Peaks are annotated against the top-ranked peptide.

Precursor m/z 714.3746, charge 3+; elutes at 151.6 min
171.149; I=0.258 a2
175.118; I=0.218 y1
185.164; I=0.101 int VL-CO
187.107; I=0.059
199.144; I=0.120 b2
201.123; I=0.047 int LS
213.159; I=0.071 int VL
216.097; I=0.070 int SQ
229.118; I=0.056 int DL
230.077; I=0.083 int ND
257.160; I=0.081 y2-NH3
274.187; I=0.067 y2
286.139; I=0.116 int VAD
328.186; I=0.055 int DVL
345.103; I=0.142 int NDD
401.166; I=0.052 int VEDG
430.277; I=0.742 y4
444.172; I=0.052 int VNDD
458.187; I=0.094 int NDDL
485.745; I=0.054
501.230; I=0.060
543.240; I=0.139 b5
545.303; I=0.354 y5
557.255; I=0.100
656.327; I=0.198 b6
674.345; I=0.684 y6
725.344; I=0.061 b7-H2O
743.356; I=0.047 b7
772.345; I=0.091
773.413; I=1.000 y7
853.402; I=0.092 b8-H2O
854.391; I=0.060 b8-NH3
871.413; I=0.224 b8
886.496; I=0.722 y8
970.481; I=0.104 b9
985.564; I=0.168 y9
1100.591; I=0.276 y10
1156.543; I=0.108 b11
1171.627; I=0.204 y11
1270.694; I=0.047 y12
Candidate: VVNDDLSQVADVLVEDGVVR
Assignment confidence: firm
Mods: none | Chemical formula: C91H153N25O34 | Theoretical neutral mass: 2140.1012 Da | Precursor error: +0.4 ppm | Explained intensity: 95% | Bonds covered: 15 of 19 | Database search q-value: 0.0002 | From protein: Amidohydrolase-related domain-containing protein (DPYS, A0ABI7YJM2) | Location: 14-33 | Protein's organism: Felis catus

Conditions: Sample species: Felis catus. Sample conditions: material: kidney cortex. Digest: trypsin. The instrument used was Orbitrap Fusion Lumos.